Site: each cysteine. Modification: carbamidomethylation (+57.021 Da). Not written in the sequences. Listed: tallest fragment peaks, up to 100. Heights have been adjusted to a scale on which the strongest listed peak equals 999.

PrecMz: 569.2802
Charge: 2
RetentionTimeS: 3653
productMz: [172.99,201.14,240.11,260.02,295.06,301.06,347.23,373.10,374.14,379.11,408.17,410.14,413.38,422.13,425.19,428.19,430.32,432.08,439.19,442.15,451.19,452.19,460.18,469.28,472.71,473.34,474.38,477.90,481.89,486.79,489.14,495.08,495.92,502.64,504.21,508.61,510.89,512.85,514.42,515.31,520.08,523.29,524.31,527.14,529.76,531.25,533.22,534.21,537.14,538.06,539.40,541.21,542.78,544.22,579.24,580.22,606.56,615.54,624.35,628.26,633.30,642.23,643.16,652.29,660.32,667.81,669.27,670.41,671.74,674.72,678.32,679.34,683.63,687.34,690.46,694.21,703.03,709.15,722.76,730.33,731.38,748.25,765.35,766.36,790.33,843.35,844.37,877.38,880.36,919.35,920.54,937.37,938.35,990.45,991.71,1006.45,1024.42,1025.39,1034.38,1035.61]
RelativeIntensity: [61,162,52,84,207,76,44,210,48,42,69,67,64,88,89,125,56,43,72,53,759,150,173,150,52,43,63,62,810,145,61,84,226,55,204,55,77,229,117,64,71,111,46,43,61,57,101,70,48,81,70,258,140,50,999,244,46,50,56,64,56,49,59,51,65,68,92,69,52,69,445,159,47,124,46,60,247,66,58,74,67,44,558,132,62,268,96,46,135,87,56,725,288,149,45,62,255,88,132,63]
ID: LSGDSVQRFE
Certainty: 0.99
Modified residues: none
Chemical formula: C48H76N14O18
Precursor mass error: -0.3 ppm
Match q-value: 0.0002
Protein match: Probable coatomer subunit beta' (sec27, O42937)
Position in protein: 637-646
Taxon: Schizosaccharomyces pombe
Order not fixed by the main ion series: none
Peak assignments:
295.06 y_2
451.19 y_3
579.24 y_4
678.32 y_5
765.35 y_6
880.36 y_7
937.37 y_8
469.28 y_8(2+)
1024.42 y_9
512.85 y_9(2+)
201.14 b_2
373.10 b_4
460.18 b_5
687.34 b_7
843.35 b_8
422.13 b_8(2+)
990.45 b_9
495.92 b_9(2+)
660.32 y_5-H2O
919.35 y_8-H2O
1006.45 y_9-H2O
240.11 b_3-H2O
442.15 b_5-H2O
541.21 b_6-H2O
669.27 b_7-H2O
172.99 a_2
531.25 a_6
374.14 b_4 13C
452.19 y_3 13C
580.22 y_4 13C
679.34 y_5 13C
766.36 y_6 13C
844.37 b_8 13C
920.54 y_8-H2O 13C
938.35 y_8 13C
1025.39 y_9 13C

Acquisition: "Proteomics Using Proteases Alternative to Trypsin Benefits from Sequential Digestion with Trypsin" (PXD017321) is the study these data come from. The sample originates from Schizosaccharomyces pombe OY26. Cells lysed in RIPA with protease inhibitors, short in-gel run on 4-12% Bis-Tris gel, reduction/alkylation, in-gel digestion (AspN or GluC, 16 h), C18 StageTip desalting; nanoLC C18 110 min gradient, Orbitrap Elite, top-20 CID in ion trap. Recorded for this sample: strain: oy26; material: whole cell lysate; extract: in-gel digest with GluC. Protein digestion was performed with Glu-C. Spectra from LTQ Orbitrap Elite, fragmentation method CID. Fragment masses are of low resolution, good to about 0.5 m/z.